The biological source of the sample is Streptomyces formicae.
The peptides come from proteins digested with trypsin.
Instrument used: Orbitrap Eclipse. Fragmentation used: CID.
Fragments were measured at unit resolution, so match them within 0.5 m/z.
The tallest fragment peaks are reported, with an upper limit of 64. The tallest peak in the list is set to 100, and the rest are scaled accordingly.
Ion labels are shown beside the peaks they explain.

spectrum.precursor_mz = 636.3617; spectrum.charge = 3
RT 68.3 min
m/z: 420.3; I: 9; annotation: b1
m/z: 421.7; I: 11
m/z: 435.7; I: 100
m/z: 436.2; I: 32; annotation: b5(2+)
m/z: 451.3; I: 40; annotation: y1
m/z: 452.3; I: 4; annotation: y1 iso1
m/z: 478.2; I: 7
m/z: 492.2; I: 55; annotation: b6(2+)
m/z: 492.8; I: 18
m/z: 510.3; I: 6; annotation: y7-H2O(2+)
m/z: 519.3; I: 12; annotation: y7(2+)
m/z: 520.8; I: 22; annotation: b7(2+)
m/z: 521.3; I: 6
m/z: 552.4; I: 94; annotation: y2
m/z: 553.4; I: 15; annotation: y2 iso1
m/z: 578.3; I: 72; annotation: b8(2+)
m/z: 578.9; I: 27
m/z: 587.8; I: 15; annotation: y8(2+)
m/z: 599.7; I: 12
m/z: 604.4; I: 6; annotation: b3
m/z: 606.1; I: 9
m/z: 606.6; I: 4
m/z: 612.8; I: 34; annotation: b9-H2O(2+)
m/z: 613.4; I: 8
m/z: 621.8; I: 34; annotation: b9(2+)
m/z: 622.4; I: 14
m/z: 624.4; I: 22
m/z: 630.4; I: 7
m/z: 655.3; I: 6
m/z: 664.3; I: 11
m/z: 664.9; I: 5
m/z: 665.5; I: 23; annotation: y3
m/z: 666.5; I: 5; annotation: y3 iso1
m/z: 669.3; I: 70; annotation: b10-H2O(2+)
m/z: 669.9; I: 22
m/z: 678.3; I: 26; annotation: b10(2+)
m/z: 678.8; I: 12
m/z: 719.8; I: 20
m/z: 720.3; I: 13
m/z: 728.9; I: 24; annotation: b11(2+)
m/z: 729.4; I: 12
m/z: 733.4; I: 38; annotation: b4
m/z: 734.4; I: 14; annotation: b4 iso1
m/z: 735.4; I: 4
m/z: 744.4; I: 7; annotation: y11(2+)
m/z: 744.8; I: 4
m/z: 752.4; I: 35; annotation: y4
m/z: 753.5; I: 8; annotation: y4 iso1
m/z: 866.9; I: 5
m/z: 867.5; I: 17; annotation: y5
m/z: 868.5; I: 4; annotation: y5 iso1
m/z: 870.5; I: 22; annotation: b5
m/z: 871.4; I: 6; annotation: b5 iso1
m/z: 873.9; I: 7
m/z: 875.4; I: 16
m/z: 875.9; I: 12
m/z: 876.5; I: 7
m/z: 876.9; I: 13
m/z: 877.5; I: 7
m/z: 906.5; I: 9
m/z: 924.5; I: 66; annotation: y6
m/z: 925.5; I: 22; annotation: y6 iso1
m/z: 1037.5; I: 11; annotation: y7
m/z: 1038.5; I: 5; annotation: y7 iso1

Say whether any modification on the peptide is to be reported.
Yes, it has a TMTpro tag on the N-terminus and a TMTpro tag on K12.

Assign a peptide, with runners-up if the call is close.
[TMTpro]-DLAEHIGDSLTK[TMTpro], 0.99

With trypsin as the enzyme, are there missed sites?
No, none.